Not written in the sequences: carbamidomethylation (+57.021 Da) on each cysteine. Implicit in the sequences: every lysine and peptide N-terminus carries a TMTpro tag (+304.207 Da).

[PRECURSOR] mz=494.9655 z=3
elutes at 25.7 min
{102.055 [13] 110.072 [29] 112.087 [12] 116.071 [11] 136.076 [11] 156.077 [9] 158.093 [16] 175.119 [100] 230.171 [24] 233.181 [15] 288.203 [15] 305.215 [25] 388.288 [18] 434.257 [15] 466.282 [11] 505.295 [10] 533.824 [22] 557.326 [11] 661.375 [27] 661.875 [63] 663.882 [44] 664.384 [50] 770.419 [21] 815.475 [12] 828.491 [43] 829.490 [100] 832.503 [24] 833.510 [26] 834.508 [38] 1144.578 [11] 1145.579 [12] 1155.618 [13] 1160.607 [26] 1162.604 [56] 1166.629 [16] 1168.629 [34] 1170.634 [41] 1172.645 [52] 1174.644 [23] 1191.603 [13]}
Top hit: EAEKLER
Probability correct: 0.85
Precursor error: +3.2 ppm
Share of listed intensity explained: 19%
Bonds covered: 4 of 6
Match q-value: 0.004
Source protein: Ribosome biogenesis protein NOP53 (NOP53, Q9NZM5)
Residues: 271-277
Species: Homo sapiens
Neutral mass: 1481.875 Da
Order taken from the database: E3-K4, L5-E6
Annotated peaks: immonium E 102.055, immonium R-NH3 112.087, y1-NH3 158.093, y1 175.119, whole tag 305.215, b1 434.257, b2 505.295, b4++ 533.824

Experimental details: Host proteins cross-linked to influenza A haemagglutinin were knocked down by siRNA in A549 cells, and the effect on the host proteome and on haemagglutinin glycosylation after infection was measured. Full proteome and glycopeptide-enriched samples were TMT-labelled, pooled and pre-fractionated before LC-MS/MS; these runs are full-proteome fractions of one TMT set. Proteins were digested with trypsin. Fragment ions were generated by HCD.